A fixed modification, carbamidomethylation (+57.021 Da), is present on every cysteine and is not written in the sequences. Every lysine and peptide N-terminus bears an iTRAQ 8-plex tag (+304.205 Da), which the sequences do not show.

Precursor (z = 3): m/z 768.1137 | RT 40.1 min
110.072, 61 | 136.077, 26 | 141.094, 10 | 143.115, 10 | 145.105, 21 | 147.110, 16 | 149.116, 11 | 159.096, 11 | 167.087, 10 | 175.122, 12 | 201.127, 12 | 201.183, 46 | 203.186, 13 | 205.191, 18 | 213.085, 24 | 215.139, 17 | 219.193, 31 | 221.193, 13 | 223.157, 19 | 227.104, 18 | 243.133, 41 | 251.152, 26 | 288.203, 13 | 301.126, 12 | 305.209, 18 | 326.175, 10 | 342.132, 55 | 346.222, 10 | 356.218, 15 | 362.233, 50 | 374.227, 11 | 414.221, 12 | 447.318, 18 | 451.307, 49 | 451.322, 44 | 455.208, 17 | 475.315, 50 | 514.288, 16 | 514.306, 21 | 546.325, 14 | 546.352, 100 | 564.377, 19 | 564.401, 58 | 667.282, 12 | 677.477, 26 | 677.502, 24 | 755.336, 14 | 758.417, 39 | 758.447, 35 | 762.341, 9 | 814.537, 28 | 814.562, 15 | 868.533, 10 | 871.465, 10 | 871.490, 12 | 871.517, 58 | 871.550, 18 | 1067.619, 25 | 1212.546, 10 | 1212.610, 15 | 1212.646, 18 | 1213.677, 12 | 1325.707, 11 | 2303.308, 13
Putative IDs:
* GLAPDLPEDLYHLIK - 99%
PTMs: only the fixed ones | Molecular formula: C93[13C]14H172N24[15N]2O29 | Mass error: -0.1 ppm | Matched intensity: 40% | Taxon: Felis catus | Precursor neutral mass: 2301.319 Da | Order not fixed by the main ion series: P4-D5, P7-D9
Annotated peaks:
110.072, 61 (imm. H) | 136.077, 26 (imm. Y) | 141.094, 10 (?) | 143.115, 10 (?) | 145.105, 21 (?) | 147.110, 16 (?) | 149.116, 11 (?) | 159.096, 11 (?) | 167.087, 10 (?) | 175.122, 12 (?) | 201.127, 12 (?) | 201.183, 46 (?) | 203.186, 13 (?) | 205.191, 18 (?) | 213.085, 24 (?) | 215.139, 17 (?) | 219.193, 31 (?) | 221.193, 13 (?) | 223.157, 19 (?) | 227.104, 18 (?) | 243.133, 41 (?) | 251.152, 26 (?) | 288.203, 13 (?) | 301.126, 12 (?) | 305.209, 18 (?) | 326.175, 10 (?) | 342.132, 55 (?) | 346.222, 10 (?) | 356.218, 15 (?) | 362.233, 50 (b1) | 374.227, 11 (?) | 414.221, 12 (?) | 447.318, 18 (a2) | 451.307, 49 (?) | 451.322, 44 (y1) | 455.208, 17 (?) | 475.315, 50 (b2) | 514.288, 16 (?) | 514.306, 21 (?) | 546.325, 14 (?) | 546.352, 100 (b3) | 564.377, 19 (?) | 564.401, 58 (y2) | 667.282, 12 (?) | 677.477, 26 (y3) | 677.502, 24 (?) | 755.336, 14 (internal PEDLYH) | 758.417, 39 (?) | 758.447, 35 (b5) | 762.341, 9 (?) | 814.537, 28 (y4) | 814.562, 15 (?) | 868.533, 10 (?) | 871.465, 10 (?) | 871.490, 12 (?) | 871.517, 58 (b6) | 871.550, 18 (?) | 1067.619, 25 (?) | 1212.546, 10 (?) | 1212.610, 15 (?) | 1212.646, 18 (b9) | 1213.677, 12 (?) | 1325.707, 11 (b10) | 2303.308, 13 (?)

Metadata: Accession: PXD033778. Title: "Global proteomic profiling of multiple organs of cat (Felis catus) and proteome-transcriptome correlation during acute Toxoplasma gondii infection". Sample species: Felis catus. Conditions of this sample: time: 7 days post-infection. Digestion was done with trypsin. Run on TripleTOF 5600.